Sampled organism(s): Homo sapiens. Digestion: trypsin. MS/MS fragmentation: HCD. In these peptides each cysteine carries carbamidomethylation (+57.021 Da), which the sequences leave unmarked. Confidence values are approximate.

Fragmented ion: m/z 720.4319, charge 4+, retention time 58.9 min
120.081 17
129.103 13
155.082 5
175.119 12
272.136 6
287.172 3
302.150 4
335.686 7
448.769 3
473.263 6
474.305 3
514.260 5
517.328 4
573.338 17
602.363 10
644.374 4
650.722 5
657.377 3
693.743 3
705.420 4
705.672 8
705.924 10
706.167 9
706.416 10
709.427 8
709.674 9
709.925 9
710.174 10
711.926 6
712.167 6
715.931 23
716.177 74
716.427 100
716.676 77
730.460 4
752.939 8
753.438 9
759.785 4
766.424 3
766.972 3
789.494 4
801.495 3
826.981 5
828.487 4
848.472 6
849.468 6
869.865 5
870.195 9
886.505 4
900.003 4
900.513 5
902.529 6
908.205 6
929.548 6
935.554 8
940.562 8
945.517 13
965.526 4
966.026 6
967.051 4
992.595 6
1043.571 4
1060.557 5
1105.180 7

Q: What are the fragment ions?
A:
175.12	y1
474.31	y4
602.36	y5
730.46	y6
801.50	y7
929.55	y8
828.49	y15²⁺
935.55	y17²⁺
1105.18	y20²⁺
869.87	y23³⁺
908.21	y24³⁺
272.14	b2
514.26	b4
335.69	b5²⁺
448.77	b7²⁺
517.33	b13³⁺
650.72	b17³⁺
759.79	b20³⁺
766.42	b6-NH3
992.60	b8-NH3
766.97	b13-NH3²⁺
715.93	prec-H2O⁴⁺
716.18	prec-NH3⁴⁺
716.43	prec-NH3⁴⁺ 13C
716.68	prec-NH3⁴⁺ 13C2
870.20	y23³⁺ 13C

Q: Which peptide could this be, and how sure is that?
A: RDLERILLTLGIRLSAEQAKQLVSR
Probability correct: 99%

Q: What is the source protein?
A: Cell cycle and apoptosis regulator protein 2 (CCAR2, Q8N163), residues 723 to 747.

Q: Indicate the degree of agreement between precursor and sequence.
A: Calculated m/z 720.4292 implies an error of +3.8 ppm.